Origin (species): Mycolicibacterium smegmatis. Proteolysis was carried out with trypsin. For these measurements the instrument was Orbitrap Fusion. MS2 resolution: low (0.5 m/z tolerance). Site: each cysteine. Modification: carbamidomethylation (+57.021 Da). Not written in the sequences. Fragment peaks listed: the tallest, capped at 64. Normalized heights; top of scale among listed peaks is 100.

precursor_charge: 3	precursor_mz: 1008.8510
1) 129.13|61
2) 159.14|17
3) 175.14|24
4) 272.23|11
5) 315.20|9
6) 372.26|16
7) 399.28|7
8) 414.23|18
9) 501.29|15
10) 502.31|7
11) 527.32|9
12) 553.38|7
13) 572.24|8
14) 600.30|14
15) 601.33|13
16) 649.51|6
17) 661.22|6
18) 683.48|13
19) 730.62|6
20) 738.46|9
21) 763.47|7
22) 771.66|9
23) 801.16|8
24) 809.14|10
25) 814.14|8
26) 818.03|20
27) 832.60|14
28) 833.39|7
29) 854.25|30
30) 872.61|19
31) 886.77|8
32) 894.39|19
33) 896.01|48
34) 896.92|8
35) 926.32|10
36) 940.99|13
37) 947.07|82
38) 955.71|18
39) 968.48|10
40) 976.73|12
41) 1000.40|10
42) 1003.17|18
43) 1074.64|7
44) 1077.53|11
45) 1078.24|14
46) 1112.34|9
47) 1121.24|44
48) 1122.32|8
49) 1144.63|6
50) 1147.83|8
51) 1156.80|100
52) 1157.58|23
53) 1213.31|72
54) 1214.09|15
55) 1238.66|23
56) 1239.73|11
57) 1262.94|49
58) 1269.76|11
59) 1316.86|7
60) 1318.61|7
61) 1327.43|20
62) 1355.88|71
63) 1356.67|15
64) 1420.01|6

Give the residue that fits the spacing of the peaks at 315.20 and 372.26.
Between the peaks lies a gap of 57.06, matching glycine (G), for which the residue mass is 57.02.

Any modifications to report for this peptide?
No, nothing to report.

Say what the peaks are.
175.14 -> y1, 730.62 -> y6, 872.61 -> y8, 1238.66 -> y11, 818.03 -> y15 2+, 896.01 -> y16 2+, 1121.24 -> y20 2+, 1156.80 -> y21 2+, 771.66 -> y21 3+, 1213.31 -> y22 2+, 1262.94 -> y23 2+, 1327.43 -> y24 2+, 1355.88 -> y25 2+, 1420.01 -> y26 2+, 947.07 -> y26 3+, 315.20 -> b3, 372.26 -> b4, 501.29 -> b5, 600.30 -> b6, 894.39 -> b17 2+, 399.28 -> y3-H2O, 159.14 -> a2, 1077.53 -> y19 2+ or b20 2+, 1003.17 -> parent-H2O 3+, 1239.73 -> y11 13C

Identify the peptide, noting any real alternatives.
SVKGEVIASTFDRPPSDHTQAAELAIER (secure, 99%)